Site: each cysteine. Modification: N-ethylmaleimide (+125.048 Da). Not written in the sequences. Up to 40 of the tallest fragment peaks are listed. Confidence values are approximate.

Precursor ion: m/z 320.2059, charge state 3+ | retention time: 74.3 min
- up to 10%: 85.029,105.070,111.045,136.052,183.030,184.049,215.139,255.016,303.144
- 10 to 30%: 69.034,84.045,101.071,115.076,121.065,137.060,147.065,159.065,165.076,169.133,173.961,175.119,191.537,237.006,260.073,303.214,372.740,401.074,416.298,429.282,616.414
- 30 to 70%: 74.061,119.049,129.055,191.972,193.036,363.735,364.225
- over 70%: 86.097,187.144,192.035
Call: TIQSILKR
Estimated confidence: 99%
Next best: none found
Error: -1.3 ppm
Annotated peaks:
74.06 a1
84.05 imm(Q-NH3)
86.10 imm(L/I)
101.07 imm(Q)
175.12 y1
187.14 a2
215.14 b2
303.21 y2
363.74 y6-H2O²⁺
364.23 y6-NH3²⁺
372.74 y6²⁺
416.30 y3
429.28 y7²⁺
616.41 y5

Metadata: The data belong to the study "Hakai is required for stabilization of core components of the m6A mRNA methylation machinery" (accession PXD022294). Origin (species): Drosophila melanogaster. The sample: strain: S2R+; material: cells; genotype: control knockdown (lacZ dsRNA). The enzyme used for digestion was trypsin. These are HCD spectra acquired on Q Exactive Plus.